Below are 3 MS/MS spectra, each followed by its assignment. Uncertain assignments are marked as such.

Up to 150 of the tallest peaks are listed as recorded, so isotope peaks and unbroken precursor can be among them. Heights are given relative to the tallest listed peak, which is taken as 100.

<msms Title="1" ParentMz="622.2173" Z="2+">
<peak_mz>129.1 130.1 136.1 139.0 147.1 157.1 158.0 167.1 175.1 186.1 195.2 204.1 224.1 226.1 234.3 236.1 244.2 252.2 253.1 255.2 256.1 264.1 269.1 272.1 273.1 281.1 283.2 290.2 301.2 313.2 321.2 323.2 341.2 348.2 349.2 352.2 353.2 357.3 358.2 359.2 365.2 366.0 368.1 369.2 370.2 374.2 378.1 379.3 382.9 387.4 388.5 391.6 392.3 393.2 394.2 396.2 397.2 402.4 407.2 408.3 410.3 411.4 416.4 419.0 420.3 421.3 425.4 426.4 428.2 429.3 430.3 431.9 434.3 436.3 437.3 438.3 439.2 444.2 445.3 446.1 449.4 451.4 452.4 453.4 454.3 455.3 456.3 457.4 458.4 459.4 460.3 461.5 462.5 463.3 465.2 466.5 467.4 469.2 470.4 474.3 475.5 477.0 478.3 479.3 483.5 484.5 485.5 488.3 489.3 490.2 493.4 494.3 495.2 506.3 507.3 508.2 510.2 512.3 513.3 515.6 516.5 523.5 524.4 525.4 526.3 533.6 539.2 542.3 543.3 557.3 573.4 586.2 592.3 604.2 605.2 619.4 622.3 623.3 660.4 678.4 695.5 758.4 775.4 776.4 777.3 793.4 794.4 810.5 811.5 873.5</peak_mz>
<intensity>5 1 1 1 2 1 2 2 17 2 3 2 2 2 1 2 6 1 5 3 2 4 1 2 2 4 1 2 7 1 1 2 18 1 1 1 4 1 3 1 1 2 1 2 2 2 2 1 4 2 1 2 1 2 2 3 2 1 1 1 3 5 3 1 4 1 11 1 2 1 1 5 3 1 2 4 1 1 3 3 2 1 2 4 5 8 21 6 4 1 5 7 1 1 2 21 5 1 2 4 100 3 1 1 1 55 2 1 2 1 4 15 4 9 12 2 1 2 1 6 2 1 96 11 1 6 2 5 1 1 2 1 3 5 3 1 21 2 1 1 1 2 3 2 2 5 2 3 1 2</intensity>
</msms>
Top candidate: unknown
Precursor neutral mass: 1242.420 Da

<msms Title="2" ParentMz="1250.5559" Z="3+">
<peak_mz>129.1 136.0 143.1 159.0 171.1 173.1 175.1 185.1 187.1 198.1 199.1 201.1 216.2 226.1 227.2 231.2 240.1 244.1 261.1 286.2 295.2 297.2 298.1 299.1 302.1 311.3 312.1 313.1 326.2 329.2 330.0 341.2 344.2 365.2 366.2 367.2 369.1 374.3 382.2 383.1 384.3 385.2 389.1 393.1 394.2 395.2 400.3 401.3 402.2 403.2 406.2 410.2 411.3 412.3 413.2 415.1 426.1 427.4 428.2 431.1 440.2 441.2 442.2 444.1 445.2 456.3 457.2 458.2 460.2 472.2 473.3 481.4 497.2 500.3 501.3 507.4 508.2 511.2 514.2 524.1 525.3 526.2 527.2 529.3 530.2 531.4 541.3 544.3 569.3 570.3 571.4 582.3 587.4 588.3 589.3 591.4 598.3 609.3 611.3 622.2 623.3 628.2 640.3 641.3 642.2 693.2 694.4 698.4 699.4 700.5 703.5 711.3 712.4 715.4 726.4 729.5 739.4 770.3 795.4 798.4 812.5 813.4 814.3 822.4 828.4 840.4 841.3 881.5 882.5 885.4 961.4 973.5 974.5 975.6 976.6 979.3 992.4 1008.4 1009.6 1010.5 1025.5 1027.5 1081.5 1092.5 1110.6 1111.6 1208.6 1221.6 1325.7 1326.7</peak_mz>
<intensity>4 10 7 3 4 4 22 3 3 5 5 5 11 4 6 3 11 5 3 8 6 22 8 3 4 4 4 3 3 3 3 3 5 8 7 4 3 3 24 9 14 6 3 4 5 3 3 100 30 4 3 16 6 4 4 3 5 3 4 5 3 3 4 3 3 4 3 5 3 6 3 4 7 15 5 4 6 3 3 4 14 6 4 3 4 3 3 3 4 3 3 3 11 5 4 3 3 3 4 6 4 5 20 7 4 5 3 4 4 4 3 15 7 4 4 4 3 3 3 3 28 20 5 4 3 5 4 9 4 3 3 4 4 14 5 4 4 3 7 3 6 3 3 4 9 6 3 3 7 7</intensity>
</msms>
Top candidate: [Gln->pyro-Glu]-QQGLDDAEQGSLSDDAASVSQIQSQTQS[Phospho]PQSVPER (0.98)
Elemental formula: C148H238N45O67P
Error: +3.2 ppm
Matched intensity: 47%
Protein match: Gamma-adducin (Add3, Q9QYB5)
Precursor neutral mass: 3748.646 Da
Identified fragments: 175.1 = y(1); 401.3 = y(3); 500.3 = y(4); 587.4 = y(5); 715.4 = y(6); 812.5 = y(7); 240.1 = b(2); 297.2 = b(3); 410.2 = b(4); 525.3 = b(5); 640.3 = b(6); 711.3 = b(7); 840.4 = b(8); 1025.5 = b(10); 286.2 = y(2)-H2O; 384.3 = y(3)-NH3; 881.5 = y(8)-H3PO4; 1009.6 = y(9)-H3PO4; 1110.6 = y(10)-H3PO4; 1325.7 = y(12)-H3PO4; 822.4 = b(8)-H2O; 382.2 = a(4); 402.2 = y(3) 13C; 411.3 = b(4) 13C; 501.3 = y(4) 13C; 526.2 = b(5) 13C; 588.3 = y(5) 13C; 641.3 = b(6) 13C; 841.3 = b(8) 13C; 882.5 = y(8)-H3PO4 13C; 1010.5 = y(9)-H3PO4 13C; 1111.6 = y(10)-H3PO4 13C

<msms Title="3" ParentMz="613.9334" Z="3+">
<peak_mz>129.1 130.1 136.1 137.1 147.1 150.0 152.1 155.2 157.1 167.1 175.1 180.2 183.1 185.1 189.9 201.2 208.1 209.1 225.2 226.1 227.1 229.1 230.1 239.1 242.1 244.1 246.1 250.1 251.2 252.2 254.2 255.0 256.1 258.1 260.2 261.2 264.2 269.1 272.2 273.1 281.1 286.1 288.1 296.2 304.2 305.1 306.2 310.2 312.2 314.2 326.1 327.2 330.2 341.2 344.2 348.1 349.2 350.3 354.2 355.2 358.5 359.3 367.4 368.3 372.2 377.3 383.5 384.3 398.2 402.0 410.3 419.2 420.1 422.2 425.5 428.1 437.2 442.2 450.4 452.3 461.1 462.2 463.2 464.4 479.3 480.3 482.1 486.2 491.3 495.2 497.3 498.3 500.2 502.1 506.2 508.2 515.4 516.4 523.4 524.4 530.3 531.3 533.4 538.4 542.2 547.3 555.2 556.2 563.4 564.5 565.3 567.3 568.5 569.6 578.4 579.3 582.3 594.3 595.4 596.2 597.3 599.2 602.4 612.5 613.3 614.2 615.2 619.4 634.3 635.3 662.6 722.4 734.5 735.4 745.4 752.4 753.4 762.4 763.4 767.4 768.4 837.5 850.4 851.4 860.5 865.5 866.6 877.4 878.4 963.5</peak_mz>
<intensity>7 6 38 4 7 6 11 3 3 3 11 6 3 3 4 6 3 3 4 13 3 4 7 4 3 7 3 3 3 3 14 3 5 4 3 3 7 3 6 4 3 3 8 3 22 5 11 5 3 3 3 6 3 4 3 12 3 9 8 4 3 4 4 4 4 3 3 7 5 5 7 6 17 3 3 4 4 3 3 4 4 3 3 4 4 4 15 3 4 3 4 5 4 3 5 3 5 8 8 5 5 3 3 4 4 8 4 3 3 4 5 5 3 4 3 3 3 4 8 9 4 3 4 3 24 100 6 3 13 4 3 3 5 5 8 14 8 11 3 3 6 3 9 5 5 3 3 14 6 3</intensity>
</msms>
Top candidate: RPSS[Phospho]LNDLDQSQDER (0.85); RPS[Phospho]SLNDLDQSQDER (0.10)
The doubt is over which residue is modified.
Elemental formula: C69H115N24O33P
Error: -0.7 ppm
Matched intensity: 22%
Protein match: Janus kinase and microtubule-interacting protein 3 (Jakmip3, Q5DTN8)
Precursor neutral mass: 1838.778 Da
Identified fragments under the best match: 175.1 = y(1); 304.2 = y(2); 419.2 = y(3); 547.3 = y(4); 634.3 = y(5); 762.4 = y(6); 877.4 = y(7); 254.2 = b(2); 341.2 = b(3); 508.2 = b(4); 850.4 = b(7); 963.5 = b(8); 482.1 = b(8)(2+); 157.1 = y(1)-H2O; 410.3 = b(4)-H3PO4; 523.4 = b(5)-H3PO4; 752.4 = b(7)-H3PO4; 865.5 = b(8)-H3PO4; 226.1 = a(2); 635.3 = y(5) 13C; 753.4 = b(7)-H3PO4 13C; 763.4 = y(6) 13C; 851.4 = b(7) 13C; 878.4 = y(7) 13C

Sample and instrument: Species: Mus musculus. The instrument in this experiment was Orbitrap Fusion Lumos. The fragment scans are low resolution (about ±0.5 m/z).